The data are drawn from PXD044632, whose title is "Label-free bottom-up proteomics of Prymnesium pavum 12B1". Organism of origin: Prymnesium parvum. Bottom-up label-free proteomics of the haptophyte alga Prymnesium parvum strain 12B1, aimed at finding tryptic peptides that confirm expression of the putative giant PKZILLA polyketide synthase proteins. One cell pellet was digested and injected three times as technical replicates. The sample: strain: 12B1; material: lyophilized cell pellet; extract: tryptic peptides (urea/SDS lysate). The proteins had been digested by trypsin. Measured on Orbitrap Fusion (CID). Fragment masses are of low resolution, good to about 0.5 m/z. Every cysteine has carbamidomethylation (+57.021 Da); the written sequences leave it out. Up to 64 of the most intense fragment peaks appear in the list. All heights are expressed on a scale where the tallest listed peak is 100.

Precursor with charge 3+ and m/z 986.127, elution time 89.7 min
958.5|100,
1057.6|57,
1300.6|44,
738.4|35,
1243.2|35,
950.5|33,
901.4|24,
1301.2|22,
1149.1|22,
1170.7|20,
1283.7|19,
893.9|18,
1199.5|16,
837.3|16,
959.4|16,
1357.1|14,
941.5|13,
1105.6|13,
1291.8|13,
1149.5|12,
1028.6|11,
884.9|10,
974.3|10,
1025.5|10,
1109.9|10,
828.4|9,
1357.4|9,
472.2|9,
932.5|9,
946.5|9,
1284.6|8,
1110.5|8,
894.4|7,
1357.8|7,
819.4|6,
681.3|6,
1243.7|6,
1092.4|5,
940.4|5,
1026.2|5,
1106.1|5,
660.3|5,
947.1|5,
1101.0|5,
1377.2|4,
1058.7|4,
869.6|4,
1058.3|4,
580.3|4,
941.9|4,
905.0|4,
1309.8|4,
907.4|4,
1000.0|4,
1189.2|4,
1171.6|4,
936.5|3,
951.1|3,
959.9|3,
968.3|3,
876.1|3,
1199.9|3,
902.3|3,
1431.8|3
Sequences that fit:
1) SGVLDSTSCGTSLDHGVLIVGYGTDSSSGK, probability 0.99
Elemental formula: C122H198N34O49S; Theoretical neutral mass: 2955.3768 Da; Intensity explained: 79%; Backbone bonds with an ion: 16 of 29; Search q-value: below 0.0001; Measured neutral mass: 2955.359 Da
Ion assignments: 580.3 y6, 681.3 y7, 738.4 y8, 901.4 y9, 958.5 y10, 1057.6 y11, 1170.7 y12, 1283.7 y13, 1025.5 y21++, 1105.6 y22++, 1149.1 y23++, 1199.5 y24++, 1243.2 y25++, 1300.6 y26++, 1357.1 y27++, 472.2 b5, 660.3 b7, 907.4 b9, 837.3 b17++, 950.5 b19++, 1000.0 b20++, 1028.6 b21++, 1109.9 b22++, 1189.2 b24++, 1377.2 b28++, 940.4 y10-H2O, 1291.8 y26-H2O++, 828.4 b17-H2O++, 884.9 b18-H2O++, 936.5 a10, 893.9 b18++ or y18-H2O++, 941.5 b19-H2O++ or y10-NH3, 946.5 y19++ or b10-H2O, 902.3 y9 13C, 959.4 y10 13C, 1171.6 y12 13C, 1284.6 y13 13C